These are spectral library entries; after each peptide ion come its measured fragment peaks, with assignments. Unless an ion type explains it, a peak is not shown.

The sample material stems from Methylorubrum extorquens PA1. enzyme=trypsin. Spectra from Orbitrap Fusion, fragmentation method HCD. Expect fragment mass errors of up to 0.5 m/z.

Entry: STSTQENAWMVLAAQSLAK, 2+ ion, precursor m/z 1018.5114
• 147.10 → 23 y(1)
• 218.22 → 23 y(2)
• 418.29 → 33 y(4)
• 546.58 → 26 y(5)
• 616.34 → 27 b(6)-H2O
• 617.47 → 89 y(6)
• 634.53 → 35 b(6)
• 688.64 → 75 y(7)
• 784.60 → 24 y(8)-NH3
• 801.68 → 82 y(8)
• 819.39 → 44 b(8)
• 900.63 → 30 y(9)
• 1031.79 → 75 y(10)
• 1032.75 → 51 y(10) iso1
• 1217.87 → 100 y(11)
Certainty: 0.99

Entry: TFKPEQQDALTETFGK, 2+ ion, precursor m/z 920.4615
• 120.10 → 4 F immonium
• 204.06 → 13 y(2)
• 221.08 → 14 a(2)
• 249.11 → 4 b(2)
• 351.18 → 6 y(3)
• 377.33 → 7 b(3)
• 452.37 → 22 y(4)
• 581.52 → 8 y(5)
• 682.59 → 9 y(6)
• 713.59 → 6 b(6)-H2O
• 731.51 → 6 b(6)
• 732.58 → 40 y(13)++
• 796.74 → 89 y(14)++
• 866.68 → 14 y(8)
• 911.84 → 33 p-H2O++
• 974.78 → 5 b(8)
• 981.69 → 8 y(9)
• 1045.69 → 9 b(9)
• 1231.81 → 9 a(11)
• 1237.85 → 5 y(11)
• 1259.93 → 5 b(11)
• 1463.85 → 100 y(13)
• 1464.76 → 16 y(13) iso1
Certainty: 0.99

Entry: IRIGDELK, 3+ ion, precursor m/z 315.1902
• 129.05 → 52 y(1)-H2O
• 147.04 → 69 y(1)
• 242.22 → 14 a(2) or y(2)-H2O
• 253.14 → 100 y(4)++
• 260.26 → 28 y(2)
• 270.22 → 51 b(2)
• 371.28 → 16 y(3)-H2O
• 389.43 → 5 y(3)
• 415.75 → 9 y(7)++
• 440.39 → 7 b(4)
• 504.32 → 8 y(4)
• 555.45 → 8 b(5)
• 561.36 → 6 y(5)
Certainty: 0.99